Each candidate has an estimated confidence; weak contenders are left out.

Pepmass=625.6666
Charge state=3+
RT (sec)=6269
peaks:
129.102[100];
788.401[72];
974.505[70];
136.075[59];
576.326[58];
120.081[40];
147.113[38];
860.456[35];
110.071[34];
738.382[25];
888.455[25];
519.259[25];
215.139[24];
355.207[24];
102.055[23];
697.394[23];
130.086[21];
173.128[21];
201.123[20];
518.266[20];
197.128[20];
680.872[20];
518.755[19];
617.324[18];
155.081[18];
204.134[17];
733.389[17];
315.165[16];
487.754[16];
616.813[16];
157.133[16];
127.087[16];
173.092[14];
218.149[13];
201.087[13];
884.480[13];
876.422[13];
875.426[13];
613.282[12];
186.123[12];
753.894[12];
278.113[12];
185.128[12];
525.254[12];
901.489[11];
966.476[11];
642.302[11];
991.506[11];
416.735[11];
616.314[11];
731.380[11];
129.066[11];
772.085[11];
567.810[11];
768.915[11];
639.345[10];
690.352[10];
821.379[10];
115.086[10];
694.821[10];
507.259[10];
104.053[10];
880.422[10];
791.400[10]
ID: VGEARALYNIGNVYHAK
How sure: low
Also possible: VGEARALYNLGNVYHAK [low]
The I/L forms fit the peaks equally well.
Precursor neutral mass: 1873.978 Da
Fragment annotation under the best match: 147.113 = y(1), 218.149 = y(2), 355.207 = y(3), 518.266 = y(4), 731.380 = y(6), 788.401 = y(7), 901.489 = y(8), 888.455 = y(16) 2+, 697.394 = b(7), 860.456 = b(8), 974.505 = b(9), 487.754 = b(9) 2+, 130.086 = y(1)-NH3, 201.123 = y(2)-NH3, 129.102 = a(2), 157.133 = AL-CO internal, 173.092 = EA-CO internal, 185.128 = AL internal, 201.087 = EA internal, 278.113 = YN internal, 102.055 = imm E, 110.071 = imm H, 136.075 = imm Y

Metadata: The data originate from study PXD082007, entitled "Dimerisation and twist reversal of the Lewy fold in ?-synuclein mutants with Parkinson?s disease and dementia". The origin of the sample is Homo sapiens. Sample details: material: brain; extract: sarkosyl-insoluble fraction; method: label-free LC-MS/MS, Q Exactive Plus. Proteins were subjected to digestion with trypsin. Ions fragmented via HCD.